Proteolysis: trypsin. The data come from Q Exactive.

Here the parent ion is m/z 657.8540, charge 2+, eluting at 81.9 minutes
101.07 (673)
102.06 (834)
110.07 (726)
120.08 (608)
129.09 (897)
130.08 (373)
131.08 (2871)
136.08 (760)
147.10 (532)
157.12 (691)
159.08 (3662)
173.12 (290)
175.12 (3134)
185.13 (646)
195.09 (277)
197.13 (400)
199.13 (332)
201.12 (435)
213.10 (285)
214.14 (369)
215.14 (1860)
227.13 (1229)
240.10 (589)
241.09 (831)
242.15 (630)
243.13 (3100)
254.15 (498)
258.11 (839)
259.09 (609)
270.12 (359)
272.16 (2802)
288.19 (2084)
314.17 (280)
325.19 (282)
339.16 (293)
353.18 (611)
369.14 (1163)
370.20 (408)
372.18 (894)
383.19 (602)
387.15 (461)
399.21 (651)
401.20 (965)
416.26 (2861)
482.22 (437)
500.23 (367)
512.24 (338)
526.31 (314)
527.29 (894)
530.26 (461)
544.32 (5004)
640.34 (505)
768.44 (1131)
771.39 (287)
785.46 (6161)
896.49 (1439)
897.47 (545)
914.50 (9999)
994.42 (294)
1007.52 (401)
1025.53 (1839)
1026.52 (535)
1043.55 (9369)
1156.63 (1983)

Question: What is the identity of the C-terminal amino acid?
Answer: Arginine (R)

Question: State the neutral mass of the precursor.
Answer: A neutral mass of 1313.693 Da follows from (m/z − 1.00728) × 2.

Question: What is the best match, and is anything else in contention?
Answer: SALEEQLQQIR
P(correct): 0.99

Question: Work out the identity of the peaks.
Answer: 101.07 [imm Q]; 131.08 [a2]; 159.08 [b2]; 175.12 [y1]; 215.14 [internal LE-CO]; 240.10 [internal EQ-H2O]; 243.13 [internal LE]; 254.15 [b3-H2O]; 258.11 [internal EQ]; 259.09 [internal EE]; 272.16 [b3]; 314.17 [internal ALE]; 369.14 [internal EEQ-H2O]; 383.19 [b4-H2O]; 387.15 [internal EEQ]; 401.20 [b4]; 416.26 [y3]; 500.23 [internal LEEQ]; 512.24 [b5-H2O]; 526.31 [y4-H2O]; 544.32 [y4]; 768.44 [y6-NH3]; 771.39 [b7]; 785.46 [y6]; 896.49 [y7-H2O]; 914.50 [y7]; 1025.53 [y8-H2O]; 1026.52 [y8-NH3]; 1043.55 [y8]; 1156.63 [y9]